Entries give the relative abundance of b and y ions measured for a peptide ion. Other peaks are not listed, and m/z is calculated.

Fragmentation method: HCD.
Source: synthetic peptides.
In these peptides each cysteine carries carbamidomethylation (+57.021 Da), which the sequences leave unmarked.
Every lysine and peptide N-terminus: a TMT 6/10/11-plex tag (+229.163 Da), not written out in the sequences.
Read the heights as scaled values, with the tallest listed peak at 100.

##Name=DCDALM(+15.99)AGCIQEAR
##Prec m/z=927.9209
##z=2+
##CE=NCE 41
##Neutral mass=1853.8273
mass/charge | norm. int. [%] | label
620.255 | 100 | b3
691.292 | 50 | b4
246.156 | 49 | y2
175.119 | 46 | y1
345.197 | 41 | b1
804.376 | 34 | b5
776.372 | 20 | y6
904.431 | 15 | y8
505.228 | 12 | b2
503.257 | 8 | y4
616.341 | 8 | y5
833.393 | 8 | y7
375.199 | 6 | y3
951.411 | 2 | b6
1079.470 | 1 | b8

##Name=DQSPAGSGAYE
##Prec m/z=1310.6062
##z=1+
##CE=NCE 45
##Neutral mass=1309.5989
mass/charge | norm. int. [%] | label
345.197 | 100 | b1
473.256 | 48 | b2
560.288 | 23 | b3
311.124 | 6 | y2
728.378 | 5 | b5
785.399 | 4 | b6
657.341 | 3 | b4
148.060 | 2 | y1
872.431 | 2 | b7
929.453 | 2 | b8

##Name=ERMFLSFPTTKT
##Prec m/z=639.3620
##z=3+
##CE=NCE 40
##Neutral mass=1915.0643
mass/charge | norm. int. [%] | label
578.371 | 100 | y3
679.419 | 98 | y4
497.273 | 92 | b6^2
477.323 | 68 | y2
570.807 | 38 | b7^2
258.161 | 37 | b2^2
993.539 | 36 | b6
397.215 | 34 | b4^2
453.757 | 28 | b5^2
388.739 | 22 | y5^2
619.334 | 20 | b8^2
1140.607 | 17 | b7
359.213 | 15 | b1
515.314 | 15 | b2
793.423 | 14 | b4
323.681 | 13 | b3^2
906.507 | 13 | b5
923.540 | 12 | y6
669.858 | 11 | b9^2
646.354 | 6 | b3
1010.572 | 6 | y7
720.381 | 5 | b10^2
779.437 | 4 | y11^2
1439.755 | 4 | b10
462.274 | 3 | y6^2

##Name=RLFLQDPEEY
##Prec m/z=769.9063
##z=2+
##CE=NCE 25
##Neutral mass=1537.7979
mass/charge | norm. int. [%] | label
501.800 | 100 | b6^2
679.369 | 23 | b9^2
537.219 | 21 | y4
1002.593 | 19 | b6
614.848 | 11 | b8^2
759.508 | 2 | b4
887.566 | 2 | b5
182.081 | 1 | y1
311.124 | 1 | y2
386.271 | 1 | b1
444.287 | 1 | b5^2
550.327 | 1 | b7^2
646.424 | 1 | b3
652.246 | 1 | y5
1228.689 | 1 | b8

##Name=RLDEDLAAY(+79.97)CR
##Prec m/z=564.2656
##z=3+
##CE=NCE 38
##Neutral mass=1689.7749
mass/charge | norm. int. [%] | label
429.730 | 100 | b5^2
307.695 | 73 | b3^2
720.253 | 29 | y5
649.216 | 26 | y4
521.790 | 18 | b7^2
833.338 | 17 | y6
557.309 | 16 | b8^2
175.119 | 15 | y1
486.272 | 14 | b6^2
372.216 | 12 | b4^2
578.179 | 12 | y3
193.639 | 7 | b1^2
335.150 | 6 | y2
858.452 | 4 | b5
1077.407 | 4 | y8
678.824 | 3 | b9^2
948.365 | 3 | y7
325.112 | 2 | y4^2
360.630 | 2 | y5^2
386.271 | 2 | b1
614.382 | 2 | b3
758.839 | 2 | b10^2
971.536 | 2 | b6
250.181 | 1 | b2^2

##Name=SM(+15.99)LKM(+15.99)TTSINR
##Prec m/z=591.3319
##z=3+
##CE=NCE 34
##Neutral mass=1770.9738
mass/charge | norm. int. [%] | label
175.119 | 100 | y1
590.326 | 58 | y5
467.793 | 23 | b4^2
489.278 | 16 | y4
317.202 | 15 | b1
577.322 | 15 | b3
799.438 | 15 | b10^2
598.337 | 14 | y8^2
685.875 | 14 | b8^2
654.879 | 13 | y9^2
742.417 | 13 | b9^2
691.373 | 10 | y6
642.359 | 9 | b7^2
541.311 | 8 | b5^2
289.162 | 6 | y2
402.246 | 5 | y3
464.238 | 5 | b2

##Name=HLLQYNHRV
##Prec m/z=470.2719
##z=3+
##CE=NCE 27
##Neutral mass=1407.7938
mass/charge | norm. int. [%] | label
480.313 | 100 | b2
688.353 | 76 | y5
593.397 | 71 | b3
361.232 | 63 | b4^2
367.229 | 54 | b1
816.411 | 52 | y6
525.289 | 44 | y4
465.251 | 29 | y7^2
411.246 | 20 | y3
721.456 | 19 | b4
297.202 | 18 | b3^2
240.660 | 17 | b2^2
408.709 | 16 | y6^2
344.680 | 14 | y5^2
442.763 | 7 | b5^2
263.148 | 6 | y4^2
274.187 | 6 | y2
521.793 | 6 | y8^2
206.127 | 4 | y3^2
184.118 | 3 | b1^2

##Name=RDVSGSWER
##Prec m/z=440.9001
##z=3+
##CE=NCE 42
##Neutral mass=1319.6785
mass/charge | norm. int. [%] | label
175.119 | 100 | y1
251.153 | 56 | b2^2
634.294 | 31 | y5
721.326 | 25 | y6
416.230 | 20 | b6^2
193.639 | 19 | b1^2
304.162 | 19 | y2
490.241 | 19 | y3
577.273 | 18 | y4
372.714 | 11 | b5^2
509.269 | 8 | b7^2
831.452 | 7 | b6
573.791 | 6 | b8^2
820.395 | 6 | y7
501.298 | 5 | b2
935.422 | 5 | y8
344.203 | 4 | b4^2
386.271 | 4 | b1
744.420 | 4 | b5
300.687 | 3 | b3^2
1017.531 | 1 | b7

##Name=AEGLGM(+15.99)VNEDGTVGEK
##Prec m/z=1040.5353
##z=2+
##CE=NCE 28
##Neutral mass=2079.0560
mass/charge | norm. int. [%] | label
819.477 | 100 | y6
562.340 | 40 | y3
430.250 | 38 | b2
376.276 | 35 | y1
600.355 | 26 | b4
1261.593 | 26 | b10
301.207 | 14 | b1
661.408 | 14 | y4
934.504 | 14 | y7
903.481 | 12 | b7
804.412 | 11 | b6
1177.590 | 11 | y9
487.271 | 10 | b3
657.377 | 9 | b5
505.318 | 7 | y2
1017.524 | 7 | b8
1063.547 | 7 | y8
1146.566 | 6 | b9
1276.658 | 4 | y10
1480.715 | 4 | y12
762.456 | 3 | y5
890.435 | 3 | y15^2
825.914 | 2 | y14^2
1518.731 | 2 | b13